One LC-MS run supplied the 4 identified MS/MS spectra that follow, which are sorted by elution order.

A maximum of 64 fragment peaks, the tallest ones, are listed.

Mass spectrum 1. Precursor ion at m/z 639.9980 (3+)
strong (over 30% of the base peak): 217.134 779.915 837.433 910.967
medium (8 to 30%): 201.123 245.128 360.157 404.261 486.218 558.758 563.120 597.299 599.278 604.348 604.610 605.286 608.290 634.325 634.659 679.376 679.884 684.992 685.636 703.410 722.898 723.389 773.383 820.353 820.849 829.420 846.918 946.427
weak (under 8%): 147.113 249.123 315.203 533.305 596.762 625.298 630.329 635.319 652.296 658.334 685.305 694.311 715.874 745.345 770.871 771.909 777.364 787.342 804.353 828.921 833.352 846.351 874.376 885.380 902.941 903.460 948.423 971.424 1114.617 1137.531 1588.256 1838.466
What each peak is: y1 = 147.11, y3 = 404.26, y4 = 533.31, y5 = 604.35, y6 = 703.41, y10 = 1114.62, y12 2+ = 679.38, y13 2+ = 722.90, y14 2+ = 779.92, y15 2+ = 837.43, y16 2+ = 910.97, b2 = 245.13, b3 = 360.16, b7 = 804.35, b10 2+ = 558.76, b11 2+ = 608.29, y15-NH3 2+ = 828.92, b7-NH3 = 787.34, b9-NH3 = 971.42, b9-NH3 2+ = 486.22, b11-H2O 2+ = 599.28, a2 = 217.13, precursor-NH3 3+ = 634.33
Interpretation: PFDNSSRPSQVVAETRK, probability 0.99
Precursor mass error: +0.9 ppm; Protein's organism: Homo sapiens

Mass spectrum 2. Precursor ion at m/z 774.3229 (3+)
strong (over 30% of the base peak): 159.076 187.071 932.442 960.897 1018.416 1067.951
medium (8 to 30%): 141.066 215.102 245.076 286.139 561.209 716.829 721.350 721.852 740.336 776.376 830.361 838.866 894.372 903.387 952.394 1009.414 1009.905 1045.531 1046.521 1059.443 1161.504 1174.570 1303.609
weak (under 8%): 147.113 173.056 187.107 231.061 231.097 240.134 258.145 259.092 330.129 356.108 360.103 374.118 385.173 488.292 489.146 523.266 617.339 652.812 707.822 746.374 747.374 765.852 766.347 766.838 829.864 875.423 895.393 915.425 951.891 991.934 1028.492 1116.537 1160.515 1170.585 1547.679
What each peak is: y1 = 147.11, y4 = 488.29, y5 = 617.34, y6 = 746.37, y7 = 875.42, y8 = 932.44, y9 = 1045.53, y9 2+ = 523.27, y10 = 1174.57, y11 = 1303.61, y12 2+ = 716.83, y13 = 1547.68, y14 2+ = 838.87, y15 2+ = 903.39, y16 2+ = 960.90, y17 2+ = 1018.42, y18 2+ = 1067.95, b2 = 187.07, b3 = 286.14, y8-NH3 = 915.43, y9-NH3 = 1028.49, y12-H2O 2+ = 707.82, y14-H2O 2+ = 829.86, y14-NH3 2+ = 830.36, y15-H2O 2+ = 894.37, y16-H2O 2+ = 951.89, y16-NH3 2+ = 952.39, y17-H2O 2+ = 1009.41, y17-NH3 2+ = 1009.91, y18-NH3 2+ = 1059.44, a2 = 159.08, a3 = 258.15, internal VD-CO = 187.11, internal VD = 215.10, internal DD = 231.06, internal EE-CO = 231.10, internal DE = 245.08, internal EE = 259.09, internal VDD = 330.13, internal DEE-H2O = 356.11, internal DDE = 360.10, internal DEE = 374.12, internal DDEE = 489.15
Interpretation: GEVDDEEDEEELGEEERGQK, probability 0.99
Precursor mass error: +0.3 ppm; Protein's organism: Homo sapiens

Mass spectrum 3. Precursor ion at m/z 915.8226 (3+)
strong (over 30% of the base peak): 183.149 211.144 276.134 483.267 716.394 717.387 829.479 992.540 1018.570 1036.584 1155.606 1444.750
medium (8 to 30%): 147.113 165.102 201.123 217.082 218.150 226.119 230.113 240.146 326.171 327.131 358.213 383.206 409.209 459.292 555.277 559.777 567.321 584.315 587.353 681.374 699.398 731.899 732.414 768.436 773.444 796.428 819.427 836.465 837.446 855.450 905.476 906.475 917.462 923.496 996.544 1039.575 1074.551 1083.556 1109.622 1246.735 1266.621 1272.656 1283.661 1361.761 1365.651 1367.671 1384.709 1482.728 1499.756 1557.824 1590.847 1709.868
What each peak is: y1 = 147.11, y2 = 218.15, y4 = 459.29, y5 = 587.35, y6 = 716.39, y7 = 829.48, y8 = 992.54, y9 = 1155.61, y10 = 1283.66, y11 = 1384.71, y14 = 1709.87, y14 2+ = 855.45, b2 = 211.14, b3 = 358.21, b7 = 836.47, b8 = 923.50, b9 = 1036.58, b10 2+ = 567.32, b12 = 1361.76, b12 2+ = 681.37, b13 2+ = 731.90, b14 = 1590.85, y2-NH3 = 201.12, y10-NH3 = 1266.62, y11-NH3 = 1367.67, b9-H2O = 1018.57, a2 = 183.15, internal DT = 217.08, internal TQ = 230.11, internal PID = 326.17, internal YY = 327.13, internal PIDTQ = 555.28
Interpretation: PLFVLEHSLPIDTQYYLEQQLAK, probability 0.99
Precursor mass error: +1.3 ppm; Protein's organism: Homo sapiens

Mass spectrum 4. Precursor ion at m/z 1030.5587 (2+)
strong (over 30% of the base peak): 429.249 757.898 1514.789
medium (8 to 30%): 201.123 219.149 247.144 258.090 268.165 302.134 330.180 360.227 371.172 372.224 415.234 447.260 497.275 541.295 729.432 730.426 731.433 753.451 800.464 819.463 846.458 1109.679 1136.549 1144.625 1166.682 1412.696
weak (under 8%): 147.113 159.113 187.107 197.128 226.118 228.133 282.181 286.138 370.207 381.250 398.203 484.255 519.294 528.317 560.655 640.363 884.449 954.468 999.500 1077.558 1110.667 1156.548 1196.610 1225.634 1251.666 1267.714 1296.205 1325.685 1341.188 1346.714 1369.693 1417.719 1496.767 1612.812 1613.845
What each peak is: y1 = 147.11, y7 = 731.43, y8 = 846.46, y11 = 1144.63, y14 = 1514.79, y14 2+ = 757.90, y15 = 1613.85, b2 = 247.14, b3 = 360.23, b4 = 447.26, y14-H2O = 1496.77, b4-H2O = 429.25, b5-H2O = 528.32, b13-NH3 = 1369.69, a2 = 219.15, internal SV-CO = 159.11, internal SV = 187.11, internal VP = 197.13, internal LS = 201.12, internal PC[Carbamidomethyl] = 258.09, internal N[Deamidated]GI = 286.14, internal PC[Carbamidomethyl]I = 371.17, internal PC[Carbamidomethyl]IL = 484.26
Interpretation: VFLSVPC[Carbamidomethyl]ILGQN[Deamidated]GISDLVK, probability 0.99
Precursor mass error: +0.2 ppm; Protein's organism: Homo sapiens

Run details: The origin of the sample is Homo sapiens. Recorded for this sample: strain: NB4; material: cells; medium: RPMI-1640; method: label-free nanoLC-MS/MS, Q Exactive, Top10 HCD. Fragmented by HCD.